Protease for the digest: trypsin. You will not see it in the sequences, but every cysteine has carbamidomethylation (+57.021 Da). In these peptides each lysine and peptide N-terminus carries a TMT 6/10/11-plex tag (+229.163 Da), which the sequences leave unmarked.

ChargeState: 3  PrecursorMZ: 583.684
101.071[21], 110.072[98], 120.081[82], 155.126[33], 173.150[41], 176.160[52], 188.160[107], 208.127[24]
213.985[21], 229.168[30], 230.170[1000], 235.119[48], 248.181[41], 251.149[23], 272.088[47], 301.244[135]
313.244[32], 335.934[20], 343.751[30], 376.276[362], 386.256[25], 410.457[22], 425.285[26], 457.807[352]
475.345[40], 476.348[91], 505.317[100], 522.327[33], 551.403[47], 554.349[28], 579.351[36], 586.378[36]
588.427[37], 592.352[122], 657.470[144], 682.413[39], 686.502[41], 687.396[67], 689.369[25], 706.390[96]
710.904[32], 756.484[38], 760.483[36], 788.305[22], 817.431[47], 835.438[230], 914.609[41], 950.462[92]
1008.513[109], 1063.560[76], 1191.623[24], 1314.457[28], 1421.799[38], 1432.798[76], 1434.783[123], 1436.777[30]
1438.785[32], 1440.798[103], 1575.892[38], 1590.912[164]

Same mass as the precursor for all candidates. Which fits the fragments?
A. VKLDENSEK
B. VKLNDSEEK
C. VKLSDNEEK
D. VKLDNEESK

A = VKLDENSEK. Matched b and y ions by option: 15 for A, 8 for B, 8 for C and 12 for D.

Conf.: 0.99
Fragment assignments: cleaved tag = 230.170 | y1 = 376.276 | b4^2+ = 457.807 | y5 = 835.438 | a1 = 301.244 | y3 = 592.352 | y2 = 505.317 | y4 = 706.390 | y6 = 950.462 | y7 = 1063.560 | b8^2+ = 687.396 | y5-H2O = 817.431 | b2 = 686.502 | b4 = 914.609 | KLD internal = 586.378 | b6^2+ = 579.351 | b5^2+ = 522.327 | y8^2+ = 710.904 | b2^2+ = 343.751 | y4-NH3 = 689.369